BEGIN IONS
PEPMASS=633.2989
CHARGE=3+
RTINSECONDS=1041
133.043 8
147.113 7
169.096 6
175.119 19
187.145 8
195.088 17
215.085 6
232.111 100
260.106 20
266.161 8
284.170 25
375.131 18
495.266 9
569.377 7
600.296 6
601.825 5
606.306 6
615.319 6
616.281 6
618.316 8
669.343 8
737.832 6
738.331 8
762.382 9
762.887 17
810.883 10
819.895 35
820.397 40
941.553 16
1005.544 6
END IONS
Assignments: 133.043 (a1) | 147.113 (y1) | 232.111 (a2) | 260.106 (b2) | 266.161 (y2-H2O) | 284.170 (y2) | 375.131 (b3) | 669.343 (y11^2) | 762.382 (y12^2) | 762.887 (y12^2 isotope) | 810.883 (y13-H2O^2) | 819.895 (y13^2) | 820.397 (y13^2 isotope) | 1005.544 (y8)
ID: C[+57.0215]VDWSMNHVKNDKHK, 0.90
Mods: carbamidomethylation on C1; Matched intensity: 69%; Backbone bonds with an ion: 6 of 14; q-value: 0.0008; Stretches of unproven order: C1-V2, S5-N7, H8-K13

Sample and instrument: organism=Nasonia vitripennis. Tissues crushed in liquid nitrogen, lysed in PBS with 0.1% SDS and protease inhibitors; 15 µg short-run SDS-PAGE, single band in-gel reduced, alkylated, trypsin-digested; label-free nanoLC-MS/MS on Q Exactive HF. Digestion: trypsin. Spectrometer: Q Exactive HF.